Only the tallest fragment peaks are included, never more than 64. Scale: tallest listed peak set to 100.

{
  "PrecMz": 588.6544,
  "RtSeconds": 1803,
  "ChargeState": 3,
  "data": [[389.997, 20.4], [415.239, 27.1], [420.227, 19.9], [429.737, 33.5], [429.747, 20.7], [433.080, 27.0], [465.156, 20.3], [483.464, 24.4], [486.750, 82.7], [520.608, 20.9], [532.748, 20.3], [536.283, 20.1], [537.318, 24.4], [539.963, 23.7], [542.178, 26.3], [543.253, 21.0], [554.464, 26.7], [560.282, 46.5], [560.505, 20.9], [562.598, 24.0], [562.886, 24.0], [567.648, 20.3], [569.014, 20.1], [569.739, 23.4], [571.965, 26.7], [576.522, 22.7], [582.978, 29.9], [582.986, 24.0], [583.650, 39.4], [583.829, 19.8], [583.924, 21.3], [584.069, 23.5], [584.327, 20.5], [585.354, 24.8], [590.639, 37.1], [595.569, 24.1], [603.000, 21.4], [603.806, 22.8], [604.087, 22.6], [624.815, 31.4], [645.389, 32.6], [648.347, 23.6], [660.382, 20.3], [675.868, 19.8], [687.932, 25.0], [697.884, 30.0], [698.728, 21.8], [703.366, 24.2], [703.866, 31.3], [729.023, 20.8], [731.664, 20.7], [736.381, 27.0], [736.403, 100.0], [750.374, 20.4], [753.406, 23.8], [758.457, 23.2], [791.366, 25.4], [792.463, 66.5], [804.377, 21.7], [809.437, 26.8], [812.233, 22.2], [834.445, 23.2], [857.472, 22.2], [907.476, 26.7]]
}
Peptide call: PPQLHNGLDFSAKVIQ (90%)
Calculated mass: 1762.9366 Da; Precursor mass error: +2.7 ppm; Share of listed intensity explained: 25%; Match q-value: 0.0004; Taxon: Mus musculus; Measured neutral mass: 1762.941 Da; Order not shown by the fragments: P1-L8, A12-K13, V14-I15
Assignments:
ion	m/z
b8-H2O++	420.227
b9++	486.750
b10++	560.282
parent-NH3+++	582.978
b11++	603.806
y6	645.389
b13++	703.366
b13++ isotope	703.866
y7	792.463
b15++	809.437
b8	857.472
y8	907.476

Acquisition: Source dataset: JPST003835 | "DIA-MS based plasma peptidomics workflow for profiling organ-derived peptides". The sample comes from Mus musculus. Experimental condition: material: liver; extract: endogenous peptide extract. Protease digestion: not performed. Spectra from timsTOF HT.